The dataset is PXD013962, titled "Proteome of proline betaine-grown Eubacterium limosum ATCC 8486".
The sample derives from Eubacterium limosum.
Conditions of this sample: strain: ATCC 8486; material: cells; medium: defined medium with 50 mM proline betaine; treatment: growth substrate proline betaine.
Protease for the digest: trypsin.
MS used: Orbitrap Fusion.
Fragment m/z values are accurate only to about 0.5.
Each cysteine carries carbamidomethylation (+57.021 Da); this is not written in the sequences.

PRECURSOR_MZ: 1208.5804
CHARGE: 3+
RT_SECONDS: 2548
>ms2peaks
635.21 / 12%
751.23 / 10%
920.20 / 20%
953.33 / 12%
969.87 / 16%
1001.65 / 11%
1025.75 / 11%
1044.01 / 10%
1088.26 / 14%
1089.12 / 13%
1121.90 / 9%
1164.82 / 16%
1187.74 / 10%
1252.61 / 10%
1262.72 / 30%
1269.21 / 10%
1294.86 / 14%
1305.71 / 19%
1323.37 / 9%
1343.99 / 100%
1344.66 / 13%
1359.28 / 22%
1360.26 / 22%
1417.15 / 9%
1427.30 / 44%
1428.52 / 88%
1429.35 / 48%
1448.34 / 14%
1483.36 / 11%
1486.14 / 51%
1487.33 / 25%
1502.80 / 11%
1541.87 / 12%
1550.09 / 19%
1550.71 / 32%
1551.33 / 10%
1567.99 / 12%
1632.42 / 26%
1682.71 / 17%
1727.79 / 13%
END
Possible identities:
1. EMTYGADGIYNEDLLVSHIN(+0.98)SDLANDLGNLLSR (60%)
2. EMTYGADGIYNEDLLVSHINSDLAN(+0.98)DLGNLLSR (10%)
3. EMTYGADGIYN(+0.98)EDLLVSHINSDLANDLGNLLSR (5%)
4. EMTYGADGIYNEDLLVSHINSDLANDLGN(+0.98)LLSR (5%)
The peaks do not settle the modification site.
Observed mass: 3622.719 Da
Matched peaks, taking the likeliest candidate: 1001.65 [y9] | 1502.80 [y14] | 969.87 [y18^2] | 1343.99 [y24^2] | 1428.52 [y26^2] | 1486.14 [y27^2] | 1550.71 [y29^2] | 1088.26 [y30^3] | 1682.71 [y31^2] | 1344.66 [b12] | 1483.36 [b27^2] | 635.21 [b6-H2O] | 1360.26 [b25-H2O^2]